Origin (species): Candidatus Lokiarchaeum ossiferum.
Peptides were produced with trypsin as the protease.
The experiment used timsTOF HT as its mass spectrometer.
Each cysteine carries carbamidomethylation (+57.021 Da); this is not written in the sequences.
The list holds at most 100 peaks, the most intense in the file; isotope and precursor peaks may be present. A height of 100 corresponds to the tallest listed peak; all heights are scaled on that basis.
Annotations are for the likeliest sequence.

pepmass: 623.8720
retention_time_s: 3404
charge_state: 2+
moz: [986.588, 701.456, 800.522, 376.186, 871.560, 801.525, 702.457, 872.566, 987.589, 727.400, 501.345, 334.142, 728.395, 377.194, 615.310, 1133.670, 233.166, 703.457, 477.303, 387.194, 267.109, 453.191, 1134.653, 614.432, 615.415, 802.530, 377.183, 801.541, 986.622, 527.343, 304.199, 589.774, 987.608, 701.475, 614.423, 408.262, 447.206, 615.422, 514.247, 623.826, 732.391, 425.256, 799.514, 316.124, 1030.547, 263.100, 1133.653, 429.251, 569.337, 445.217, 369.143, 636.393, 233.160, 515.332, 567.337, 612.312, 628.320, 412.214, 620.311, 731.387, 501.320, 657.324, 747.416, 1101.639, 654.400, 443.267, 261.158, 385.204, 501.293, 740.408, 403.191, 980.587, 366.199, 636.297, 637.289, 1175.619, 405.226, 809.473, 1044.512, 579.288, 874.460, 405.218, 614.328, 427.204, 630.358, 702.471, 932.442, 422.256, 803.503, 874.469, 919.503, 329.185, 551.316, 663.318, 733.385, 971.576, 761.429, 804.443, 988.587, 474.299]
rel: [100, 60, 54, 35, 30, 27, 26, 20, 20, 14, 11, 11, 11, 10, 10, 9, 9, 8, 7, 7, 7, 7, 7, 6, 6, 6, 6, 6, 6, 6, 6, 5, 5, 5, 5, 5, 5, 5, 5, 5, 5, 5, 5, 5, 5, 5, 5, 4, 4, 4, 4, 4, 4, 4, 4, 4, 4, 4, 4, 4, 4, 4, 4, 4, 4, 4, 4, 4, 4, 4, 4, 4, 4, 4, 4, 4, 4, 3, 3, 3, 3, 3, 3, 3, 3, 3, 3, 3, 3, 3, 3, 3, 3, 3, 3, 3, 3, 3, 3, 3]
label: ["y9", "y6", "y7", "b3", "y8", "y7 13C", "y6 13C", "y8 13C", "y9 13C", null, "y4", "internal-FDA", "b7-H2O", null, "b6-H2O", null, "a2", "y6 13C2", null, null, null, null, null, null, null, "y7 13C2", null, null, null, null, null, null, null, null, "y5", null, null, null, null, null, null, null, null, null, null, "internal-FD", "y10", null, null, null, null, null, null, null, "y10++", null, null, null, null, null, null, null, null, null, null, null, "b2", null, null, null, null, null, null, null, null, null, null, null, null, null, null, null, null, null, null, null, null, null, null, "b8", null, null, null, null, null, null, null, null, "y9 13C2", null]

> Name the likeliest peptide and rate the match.
IFDAVSLQILK 99%

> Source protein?
Uridylate kinase (NEF87_002634, A0ABY6HV60), residues 190 to 200.

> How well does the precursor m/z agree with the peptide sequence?
The m/z should be 623.8739 in theory, so the error is -3.1 ppm.

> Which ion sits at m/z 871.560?
The m/z 871.560 peak is y8, meaning the last 8 residues (AVSLQILK), charge 1+.